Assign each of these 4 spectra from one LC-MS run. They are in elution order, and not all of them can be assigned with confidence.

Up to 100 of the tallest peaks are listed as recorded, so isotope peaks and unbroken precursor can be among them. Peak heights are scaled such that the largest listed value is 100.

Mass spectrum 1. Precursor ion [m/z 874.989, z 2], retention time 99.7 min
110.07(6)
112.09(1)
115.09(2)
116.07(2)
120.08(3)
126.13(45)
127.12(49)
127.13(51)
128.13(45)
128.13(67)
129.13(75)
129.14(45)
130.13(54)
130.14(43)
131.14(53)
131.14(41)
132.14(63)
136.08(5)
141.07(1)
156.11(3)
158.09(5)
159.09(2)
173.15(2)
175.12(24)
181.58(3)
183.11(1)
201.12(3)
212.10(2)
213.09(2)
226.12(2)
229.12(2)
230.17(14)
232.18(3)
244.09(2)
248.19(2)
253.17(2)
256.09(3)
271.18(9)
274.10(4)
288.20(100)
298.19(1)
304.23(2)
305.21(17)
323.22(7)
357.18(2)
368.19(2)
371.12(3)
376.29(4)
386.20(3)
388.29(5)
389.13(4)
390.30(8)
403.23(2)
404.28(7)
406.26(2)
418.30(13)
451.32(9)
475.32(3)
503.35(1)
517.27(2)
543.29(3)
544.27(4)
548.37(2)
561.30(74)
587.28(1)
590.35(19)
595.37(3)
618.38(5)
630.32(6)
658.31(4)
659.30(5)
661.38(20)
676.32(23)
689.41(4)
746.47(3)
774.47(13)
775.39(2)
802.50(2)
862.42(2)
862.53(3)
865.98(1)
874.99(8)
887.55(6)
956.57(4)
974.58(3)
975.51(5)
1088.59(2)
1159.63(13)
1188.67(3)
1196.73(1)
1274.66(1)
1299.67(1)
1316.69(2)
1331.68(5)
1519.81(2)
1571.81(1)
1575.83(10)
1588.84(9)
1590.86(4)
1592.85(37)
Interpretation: [TMTpro]-LGDAILSVN[Deamidated]GTDLR
P(correct): 99%
Peak annotations: y2 at 288.20 | tag reporter at 129.13 | y5 at 561.30 | tag reporter at 128.13 | tag reporter at 132.14 | tag reporter at 130.13 | tag reporter at 131.14 | tag reporter at 127.13 | tag reporter at 127.12 | tag reporter at 126.13 | tag reporter at 129.14 | tag reporter at 128.13 | tag reporter at 130.14 | tag reporter at 131.14 | y1 at 175.12 | y6 at 676.32 | b4 at 661.38 | b3 at 590.35 | intact tag at 305.21 | b1 at 418.30 | b5 at 774.47 | y11 at 1159.63 | y2-17 at 271.18 | a1 at 390.30 | prec^2 at 874.99 | b6 at 887.55 | y13 at 1331.68 | y1-17 at 158.09 | y6-17 at 659.30 | y9 at 975.51 | int. N[Deamidated]GT at 274.10 | y5-17 at 544.27 | y6-18 at 658.31 | b7-18 at 956.57 | int. N[Deamidated]GTD at 389.13 | b7 at 974.58 | y5-18 at 543.29 | int. LS at 201.12 | b2 at 475.32 | y3-17 at 386.20 | a5 at 746.47 | int. N[Deamidated]GT-18 at 256.09 | b9 at 1188.67 | y8 at 862.42 | y7 at 775.39 | y3 at 403.23 | int. GDA at 244.09 | int. DL at 229.12 | int. GDAI at 357.18 | y10 at 1088.59 | prec-18^2 at 865.98 | int. LS-18 at 183.11 | y12 at 1274.66 | immonium R-17 at 112.09

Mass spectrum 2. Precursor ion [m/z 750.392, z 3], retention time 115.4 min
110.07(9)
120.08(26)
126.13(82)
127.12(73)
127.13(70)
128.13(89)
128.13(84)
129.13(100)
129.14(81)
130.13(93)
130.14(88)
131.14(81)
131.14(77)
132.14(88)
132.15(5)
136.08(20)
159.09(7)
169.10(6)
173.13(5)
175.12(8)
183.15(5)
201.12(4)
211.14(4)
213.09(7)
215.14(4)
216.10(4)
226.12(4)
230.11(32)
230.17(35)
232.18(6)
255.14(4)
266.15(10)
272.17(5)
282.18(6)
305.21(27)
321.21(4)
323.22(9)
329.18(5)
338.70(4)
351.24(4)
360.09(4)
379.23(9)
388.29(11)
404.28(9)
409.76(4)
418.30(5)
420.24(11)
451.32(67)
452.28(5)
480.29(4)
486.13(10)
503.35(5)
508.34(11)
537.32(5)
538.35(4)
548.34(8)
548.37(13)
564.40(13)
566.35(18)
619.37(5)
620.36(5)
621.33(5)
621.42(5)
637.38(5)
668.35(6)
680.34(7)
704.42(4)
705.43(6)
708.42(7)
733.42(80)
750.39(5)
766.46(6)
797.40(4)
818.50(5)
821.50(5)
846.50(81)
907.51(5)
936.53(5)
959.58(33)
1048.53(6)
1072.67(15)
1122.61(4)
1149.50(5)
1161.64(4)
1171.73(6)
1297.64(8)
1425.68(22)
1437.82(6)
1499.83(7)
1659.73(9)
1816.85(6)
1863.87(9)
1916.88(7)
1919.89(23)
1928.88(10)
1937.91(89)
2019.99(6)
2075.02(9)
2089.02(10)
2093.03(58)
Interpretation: [TMTpro]-FTDEYQLFEELGK[TMTpro] and a sodium ion in place of a proton (+21.982 Da), position not fixed by the fragments
P(correct): 40%
Peak annotations: tag reporter at 129.13 | tag reporter at 130.13 | tag reporter at 128.13 | tag reporter at 132.14 | tag reporter at 130.14 | tag reporter at 128.13 | tag reporter at 126.13 | tag reporter at 129.14 | tag reporter at 131.14 | tag reporter at 131.14 | tag reporter at 127.12 | tag reporter at 127.13 | y1 at 451.32 | intact tag at 305.21 | immonium F at 120.08 | immonium Y at 136.08 | y2 at 508.34 | b3 at 668.35 | b1 at 452.28 | prec^3 at 750.39 | y3 at 621.42 | tag reporter at 132.15 | b4 at 797.40 | y7 at 1161.64

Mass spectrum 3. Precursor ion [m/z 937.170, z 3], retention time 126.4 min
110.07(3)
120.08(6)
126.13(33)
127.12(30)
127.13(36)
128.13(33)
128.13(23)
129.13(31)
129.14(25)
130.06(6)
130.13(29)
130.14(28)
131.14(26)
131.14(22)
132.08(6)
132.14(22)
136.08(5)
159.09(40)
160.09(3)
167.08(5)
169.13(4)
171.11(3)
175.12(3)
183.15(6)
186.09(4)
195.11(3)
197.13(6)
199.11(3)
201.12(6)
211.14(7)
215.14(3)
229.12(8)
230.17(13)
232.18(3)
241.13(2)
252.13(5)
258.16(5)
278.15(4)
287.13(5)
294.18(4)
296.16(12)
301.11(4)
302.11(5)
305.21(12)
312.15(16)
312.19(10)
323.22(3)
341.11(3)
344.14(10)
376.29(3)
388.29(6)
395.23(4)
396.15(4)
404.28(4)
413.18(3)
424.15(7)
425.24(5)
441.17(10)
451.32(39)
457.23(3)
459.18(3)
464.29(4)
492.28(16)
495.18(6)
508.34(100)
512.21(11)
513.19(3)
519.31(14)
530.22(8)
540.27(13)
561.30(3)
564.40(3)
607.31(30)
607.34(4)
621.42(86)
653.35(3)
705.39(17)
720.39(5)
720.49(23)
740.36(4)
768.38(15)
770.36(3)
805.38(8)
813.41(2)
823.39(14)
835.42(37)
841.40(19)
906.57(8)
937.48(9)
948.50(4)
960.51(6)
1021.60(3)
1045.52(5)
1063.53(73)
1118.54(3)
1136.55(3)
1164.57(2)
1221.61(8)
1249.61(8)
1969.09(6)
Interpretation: TGQGDAPLTPPTPVDLDLDWVLGK[TMTpro]
P(correct): 99%
Peak annotations: y2 at 508.34 | y3 at 621.42 | immonium W at 159.09 | y1 at 451.32 | tag reporter at 127.13 | tag reporter at 128.13 | tag reporter at 126.13 | tag reporter at 129.13 | int. PPTPVD at 607.31 | tag reporter at 127.12 | tag reporter at 130.13 | tag reporter at 130.14 | tag reporter at 131.14 | tag reporter at 129.14 | tag reporter at 128.13 | y4 at 720.49 | tag reporter at 132.14 | tag reporter at 131.14 | b9 at 841.40 | int. PPTPV at 492.28 | int. PVD at 312.15 | b9-18 at 823.39 | int. PVDLD at 540.27 | int. TPP at 296.16 | intact tag at 305.21 | b6-18 at 512.21 | int. DLD at 344.14 | int. PLT at 312.19 | b5-18 at 441.17 | y5 at 906.57 | b6 at 530.22 | int. DL at 229.12 | int. PL at 211.14 | int. DL-28 at 201.12 | int. PV at 197.13 | y15 at 1969.09 | int. PL-28 at 183.15 | int. PVDL at 425.24 | int. DW at 302.11 | b3 at 287.13 | int. PLTPPT at 607.34 | b8 at 740.36 | int. PV-28 at 169.13 | int. PLT-18 at 294.18 | int. GQ at 186.09 | int. TPP-18 at 278.15 | int. PTPV at 395.23 | int. QGD at 301.11 | b12 at 1136.55 | int. PP at 195.11 | int. TP at 199.11 | b5 at 459.18 | y6 at 1021.60 | immonium W M+1 at 160.09 | b6-17 at 513.19 | int. LT at 215.14 | int. LG at 171.11 | int. DLDL at 457.23 | int. PVDLDL at 653.35 | b12-18 at 1118.54 | a9 at 813.41

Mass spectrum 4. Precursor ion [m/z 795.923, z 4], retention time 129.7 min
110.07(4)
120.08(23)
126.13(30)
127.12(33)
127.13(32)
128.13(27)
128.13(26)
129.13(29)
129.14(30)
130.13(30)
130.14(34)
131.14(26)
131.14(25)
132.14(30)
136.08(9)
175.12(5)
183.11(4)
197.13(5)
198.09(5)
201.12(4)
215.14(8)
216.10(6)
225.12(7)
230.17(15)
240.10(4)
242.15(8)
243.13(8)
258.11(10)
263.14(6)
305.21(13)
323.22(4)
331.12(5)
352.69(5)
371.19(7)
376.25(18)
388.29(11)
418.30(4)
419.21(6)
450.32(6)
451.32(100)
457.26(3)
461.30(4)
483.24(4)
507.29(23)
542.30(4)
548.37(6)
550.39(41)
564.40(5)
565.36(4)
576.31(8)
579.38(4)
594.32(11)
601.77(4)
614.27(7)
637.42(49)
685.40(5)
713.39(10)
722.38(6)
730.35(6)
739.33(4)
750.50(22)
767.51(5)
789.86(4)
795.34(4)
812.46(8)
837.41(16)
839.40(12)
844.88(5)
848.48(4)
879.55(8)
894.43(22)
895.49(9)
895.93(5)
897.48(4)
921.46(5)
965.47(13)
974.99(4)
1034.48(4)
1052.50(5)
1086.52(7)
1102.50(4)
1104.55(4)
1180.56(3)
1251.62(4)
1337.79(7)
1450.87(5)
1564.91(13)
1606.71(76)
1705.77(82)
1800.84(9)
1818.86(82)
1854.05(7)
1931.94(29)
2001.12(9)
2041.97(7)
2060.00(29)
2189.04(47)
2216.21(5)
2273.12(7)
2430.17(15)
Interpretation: [TMTpro]-AMSQDGASQFQEVILQELELSVK[TMTpro] + a sodium ion in place of a proton (+21.982 Da) (site open)
P(correct): 90%
Peak annotations: y1 at 451.32 | b13 at 1705.77 | b14 at 1818.86 | b12 at 1606.71 | y3 at 637.42 | b17 at 2189.04 | y2 at 550.39 | tag reporter at 130.14 | tag reporter at 127.12 | tag reporter at 127.13 | tag reporter at 130.13 | tag reporter at 129.14 | tag reporter at 126.13 | tag reporter at 132.14 | b16 at 2060.00 | b15 at 1931.94 | tag reporter at 129.13 | tag reporter at 128.13 | tag reporter at 131.14 | tag reporter at 128.13 | tag reporter at 131.14 | immonium F at 120.08 | b2 at 507.29 | y4 at 750.50 | b6 at 894.43 | b1 at 376.25 | b5 at 837.41 | intact tag at 305.21 | b7 at 965.47 | b3 at 594.32 | int. QE at 258.11 | b14-18 at 1800.84 | y14 at 2001.12 | int. EL at 243.13 | y5 at 879.55 | int. EL-28 at 215.14 | int. LQ at 242.15 | b3-18 at 576.31 | b16-18 at 2041.97 | y13 at 1854.05 | int. EL-18 at 225.12 | int. LQE at 371.19 | b4 at 722.38 | int. SQ at 216.10 | y16 at 2216.21 | int. SQD at 331.12 | int. SQ-18 at 198.09 | b8 at 1052.50 | int. LS-18 at 183.11 | b8-18 at 1034.48 | int. QE-18 at 240.10 | int. LS at 201.12 | b9 at 1180.56

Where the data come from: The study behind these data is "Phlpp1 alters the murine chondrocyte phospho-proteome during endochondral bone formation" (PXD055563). The sample originates from Mus musculus. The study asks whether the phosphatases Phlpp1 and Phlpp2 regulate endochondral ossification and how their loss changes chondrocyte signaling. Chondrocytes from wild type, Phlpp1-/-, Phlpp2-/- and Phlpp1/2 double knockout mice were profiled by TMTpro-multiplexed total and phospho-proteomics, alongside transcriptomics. Experimental condition: material: chondrocytes; extract: total protein (unenriched); fraction: 02. For digestion, trypsin was used. The spectra were recorded on Orbitrap Fusion Lumos.